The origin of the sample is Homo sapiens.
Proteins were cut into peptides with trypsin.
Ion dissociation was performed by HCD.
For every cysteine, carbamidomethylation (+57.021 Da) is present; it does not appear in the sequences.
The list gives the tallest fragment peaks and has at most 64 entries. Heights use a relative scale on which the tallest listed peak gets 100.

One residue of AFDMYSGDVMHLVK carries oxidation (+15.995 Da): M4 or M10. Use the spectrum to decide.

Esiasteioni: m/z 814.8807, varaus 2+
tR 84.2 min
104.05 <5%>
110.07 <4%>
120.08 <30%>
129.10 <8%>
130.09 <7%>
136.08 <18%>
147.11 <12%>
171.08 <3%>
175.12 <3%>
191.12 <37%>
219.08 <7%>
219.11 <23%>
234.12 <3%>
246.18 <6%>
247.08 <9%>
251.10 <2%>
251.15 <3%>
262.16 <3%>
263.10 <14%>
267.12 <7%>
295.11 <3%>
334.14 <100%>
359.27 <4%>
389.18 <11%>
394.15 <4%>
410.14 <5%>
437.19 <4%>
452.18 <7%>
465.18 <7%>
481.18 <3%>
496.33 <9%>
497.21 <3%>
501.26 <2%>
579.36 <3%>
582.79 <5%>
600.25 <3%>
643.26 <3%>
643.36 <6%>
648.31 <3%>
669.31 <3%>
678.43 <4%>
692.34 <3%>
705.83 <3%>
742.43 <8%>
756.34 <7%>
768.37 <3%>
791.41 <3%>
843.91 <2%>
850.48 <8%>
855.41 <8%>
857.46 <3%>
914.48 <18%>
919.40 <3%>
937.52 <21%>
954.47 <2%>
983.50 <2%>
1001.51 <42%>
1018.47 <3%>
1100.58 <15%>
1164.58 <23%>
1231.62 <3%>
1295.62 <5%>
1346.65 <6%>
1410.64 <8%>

The ion evidence from y8 at 914.48, y9 at 1001.51 and y10 at 1164.58 matches a modified M10 and not a modification on M4. Site: M10. Peptide: AFDMYSGDVM[Oxidation]HLVK.

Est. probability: 99%
Marked peaks: 147.11 is y1; 246.18 is y2; 359.27 is y3; 496.33 is y4; 643.36 is y5; 742.43 is y6; 857.46 is y7; 914.48 is y8; 1001.51 is y9; 501.26 is y9(2+); 1164.58 is y10; 582.79 is y10(2+); 1295.62 is y11; 648.31 is y11(2+); 1410.64 is y12; 705.83 is y12(2+); 219.11 is b2; 334.14 is b3; 465.18 is b4; 129.10 is y1-18; 130.09 is y1-17; 579.36 is y5-64; 678.43 is y6-64; 850.48 is y8-64; 937.52 is y9-64; 983.50 is y9-18; 1100.58 is y10-64; 1231.62 is y11-64; 1346.65 is y12-64; 191.12 is a2; 437.19 is a4; 219.08 is int. DM-28; 247.08 is int. DM; 251.10 is int. YS; 251.15 is int. HL; 263.10 is int. FD; 267.12 is int. MY-28; 295.11 is int. MY; 394.15 is int. FDM; 410.14 is int. DMY; 104.05 is Imm-M; 110.07 is Imm-H; 120.08 is Imm-F; 136.08 is Imm-Y